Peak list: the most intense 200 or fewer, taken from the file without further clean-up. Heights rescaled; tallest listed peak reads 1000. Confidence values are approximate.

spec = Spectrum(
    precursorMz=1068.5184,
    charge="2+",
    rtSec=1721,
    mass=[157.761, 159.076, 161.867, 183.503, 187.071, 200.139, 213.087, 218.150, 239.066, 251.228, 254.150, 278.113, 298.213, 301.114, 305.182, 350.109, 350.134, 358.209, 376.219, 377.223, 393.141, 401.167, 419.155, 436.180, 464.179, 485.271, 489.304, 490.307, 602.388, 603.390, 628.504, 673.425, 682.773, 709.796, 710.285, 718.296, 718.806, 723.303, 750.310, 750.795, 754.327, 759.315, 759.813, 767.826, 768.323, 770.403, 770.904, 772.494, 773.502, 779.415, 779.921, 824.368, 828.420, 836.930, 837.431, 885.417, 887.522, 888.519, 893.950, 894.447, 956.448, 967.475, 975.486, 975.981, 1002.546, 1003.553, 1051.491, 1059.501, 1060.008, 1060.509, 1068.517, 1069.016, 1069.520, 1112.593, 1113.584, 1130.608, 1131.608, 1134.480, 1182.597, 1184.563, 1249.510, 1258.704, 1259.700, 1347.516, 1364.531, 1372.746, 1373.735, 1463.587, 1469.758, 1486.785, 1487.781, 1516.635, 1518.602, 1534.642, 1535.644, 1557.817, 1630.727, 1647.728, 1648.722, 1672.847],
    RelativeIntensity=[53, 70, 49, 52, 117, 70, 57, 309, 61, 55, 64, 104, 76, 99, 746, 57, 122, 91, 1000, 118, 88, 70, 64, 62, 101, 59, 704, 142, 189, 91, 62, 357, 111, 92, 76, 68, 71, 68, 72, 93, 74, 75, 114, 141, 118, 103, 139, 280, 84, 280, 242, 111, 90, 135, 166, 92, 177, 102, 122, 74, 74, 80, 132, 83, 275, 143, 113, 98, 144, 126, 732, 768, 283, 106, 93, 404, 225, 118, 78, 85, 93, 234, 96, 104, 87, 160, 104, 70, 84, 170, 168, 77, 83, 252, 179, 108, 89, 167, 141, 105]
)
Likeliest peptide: GEYNN(deam)ANNKQDDVAIIASAK (99%)
Modifications: deamidation on N5
Calculated mass: 2135.0131 Da
Bonds covered: 17 of 19
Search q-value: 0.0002
From protein: Predicted carbohydrate binding protein (Fjoh_4174, A5FC88)
Organism: Flavobacterium johnsoniae
Residues the ladder does not order: G1-E2, A19-K20
Fragment assignments: 159.076 -> a2, 187.071 -> b2, 200.139 -> y2-H2O, 218.150 -> y2, 278.113 -> int(YN), 298.213 -> int(AII), 301.114 -> int(NN(deam)A), 305.182 -> y3, 350.134 -> b3, 358.209 -> y4-H2O, 376.219 -> y4, 377.223 -> y4 M+1, 393.141 -> int(YNN(deam)), 401.167 -> int(DDVA), 436.180 -> a4, 464.179 -> b4, 489.304 -> y5, 490.307 -> y5 M+1, 602.388 -> y6, 603.390 -> y6 M+1, 673.425 -> y7, 682.773 -> b12^2+, 723.303 -> b13-H2O^2+, 759.315 -> b14-NH3^2+, 759.813 -> b14-NH3^2+ M+1, 767.826 -> b14^2+, 768.323 -> b14^2+ M+1, 770.403 -> y15-H2O^2+, 770.904 -> y15-NH3^2+, 772.494 -> y8, 773.502 -> y8 M+1, 779.415 -> y15^2+, 779.921 -> y15^2+ M+1, 824.368 -> b15^2+, 828.420 -> y16-NH3^2+, 836.930 -> y16^2+, 837.431 -> y16^2+ M+1, 887.522 -> y9, 888.519 -> y9 M+1, 893.950 -> y17^2+, 894.447 -> y17^2+ M+1, 975.486 -> y18^2+, 975.981 -> y18^2+ M+1, 1002.546 -> y10, 1003.553 -> y10 M+1, 1059.501 -> precursor-H2O^2+, 1060.008 -> precursor-NH3^2+, 1060.509 -> precursor-NH3^2+ M+1, 1068.517 -> precursor^2+, 1069.016 -> precursor^2+ M+1, 1069.520 -> precursor^2+ M+2, 1112.593 -> y11-H2O, 1130.608 -> y11, 1131.608 -> y11 M+1, 1134.480 -> b10, 1249.510 -> b11, 1258.704 -> y12, 1259.700 -> y12 M+1, 1347.516 -> b12-NH3, 1364.531 -> b12, 1372.746 -> y13, 1469.758 -> y14-NH3, 1486.785 -> y14, 1487.781 -> y14 M+1, 1516.635 -> b14-H2O, 1534.642 -> b14, 1535.644 -> b14 M+1, 1557.817 -> y15, 1647.728 -> b15, 1648.722 -> b15 M+1, 1672.847 -> y16

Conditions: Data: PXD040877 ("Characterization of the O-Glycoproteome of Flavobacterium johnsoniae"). The sample material stems from Flavobacterium johnsoniae UW101. Recorded for this sample: strain: UW101; extract: SDS-PAGE gel bands, trypsin digest. Proteolytic enzyme: trypsin. Run on Orbitrap Fusion Lumos.